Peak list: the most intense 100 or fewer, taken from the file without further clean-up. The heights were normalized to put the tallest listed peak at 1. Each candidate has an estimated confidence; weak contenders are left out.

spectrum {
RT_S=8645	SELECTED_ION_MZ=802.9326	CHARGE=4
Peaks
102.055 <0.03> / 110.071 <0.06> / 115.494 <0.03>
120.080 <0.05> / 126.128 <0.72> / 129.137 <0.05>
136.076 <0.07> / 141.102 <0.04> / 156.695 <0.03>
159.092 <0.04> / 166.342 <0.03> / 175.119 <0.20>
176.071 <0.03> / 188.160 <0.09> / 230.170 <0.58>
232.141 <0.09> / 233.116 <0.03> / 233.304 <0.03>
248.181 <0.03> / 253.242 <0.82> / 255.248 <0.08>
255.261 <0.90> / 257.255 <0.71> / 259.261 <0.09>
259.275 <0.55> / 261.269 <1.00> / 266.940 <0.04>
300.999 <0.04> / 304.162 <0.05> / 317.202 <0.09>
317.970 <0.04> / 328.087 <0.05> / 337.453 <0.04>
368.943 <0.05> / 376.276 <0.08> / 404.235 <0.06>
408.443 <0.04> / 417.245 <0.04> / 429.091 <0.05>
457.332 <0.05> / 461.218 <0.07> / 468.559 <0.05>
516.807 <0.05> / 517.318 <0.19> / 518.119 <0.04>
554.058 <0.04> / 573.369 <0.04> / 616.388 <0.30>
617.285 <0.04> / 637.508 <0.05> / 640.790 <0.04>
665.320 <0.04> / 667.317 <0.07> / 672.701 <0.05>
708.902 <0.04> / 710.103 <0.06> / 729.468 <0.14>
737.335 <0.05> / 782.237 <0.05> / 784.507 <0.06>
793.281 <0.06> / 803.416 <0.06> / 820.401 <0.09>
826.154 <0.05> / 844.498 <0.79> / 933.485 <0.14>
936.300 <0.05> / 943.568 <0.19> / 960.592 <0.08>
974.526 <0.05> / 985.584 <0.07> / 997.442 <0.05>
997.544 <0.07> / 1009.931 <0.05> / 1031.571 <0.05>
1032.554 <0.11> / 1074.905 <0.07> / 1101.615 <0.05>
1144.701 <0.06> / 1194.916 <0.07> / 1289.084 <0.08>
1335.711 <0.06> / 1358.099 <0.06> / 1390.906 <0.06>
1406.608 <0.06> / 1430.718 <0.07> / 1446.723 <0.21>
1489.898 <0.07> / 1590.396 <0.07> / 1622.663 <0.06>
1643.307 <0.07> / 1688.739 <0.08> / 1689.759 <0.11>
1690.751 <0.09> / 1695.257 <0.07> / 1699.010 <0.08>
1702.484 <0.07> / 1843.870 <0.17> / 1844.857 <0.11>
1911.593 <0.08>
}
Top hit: (+229.16)-SSIVLDVK(+229.16)PWDDETDM(+15.99)K(+229.16)ELER
How sure: 98%
Mods: a TMT 6/10/11-plex tag on the N-terminus, a TMT 6/10/11-plex tag on K8, oxidation on M16 and a TMT 6/10/11-plex tag on K17 | Chemical formula: C132[13C]12H233N30[15N]3O46S | Mass error: +2.2 ppm | Matched intensity: 30% | Bond coverage: 10 of 20 | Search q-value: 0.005 | Source protein: Elongation factor 1-delta (MGAL_10B031759, A0A8B6E013) | Protein positions: 175-195 | Taxon: Mytilus galloprovincialis | Order not shown by the fragments: K8-E18
Fragment ions: 102.055 [immonium E] | 126.128 [tag reporter] | 129.137 [tag reporter] | 159.092 [immonium W] | 175.119 [y1] | 230.170 [tag ion] | 304.162 [y2] | 317.202 [b1] | 404.235 [b2] | 417.245 [y3] | 517.318 [b3] | 616.388 [b4] | 729.468 [b5] | 844.498 [b6] | 943.568 [b7] | 1101.615 [y7-64] | 1446.723 [y10-64]

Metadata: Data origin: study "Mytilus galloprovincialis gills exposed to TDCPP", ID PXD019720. organism=Mytilus galloprovincialis. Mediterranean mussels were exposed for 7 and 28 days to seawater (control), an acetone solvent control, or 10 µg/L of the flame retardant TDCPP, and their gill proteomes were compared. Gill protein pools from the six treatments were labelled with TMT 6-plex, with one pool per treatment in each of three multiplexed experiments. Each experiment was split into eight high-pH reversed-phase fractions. Recorded for this sample: run type: fraction series; material: gills; mixed conditions: control, solvent control (acetone) and TDCPP 10 µg/L at 7 and 28 days; extract: high pH reversed-phase peptide fraction; fraction: fraction 4. Digestion enzyme: trypsin. Instrument | LTQ Orbitrap Elite.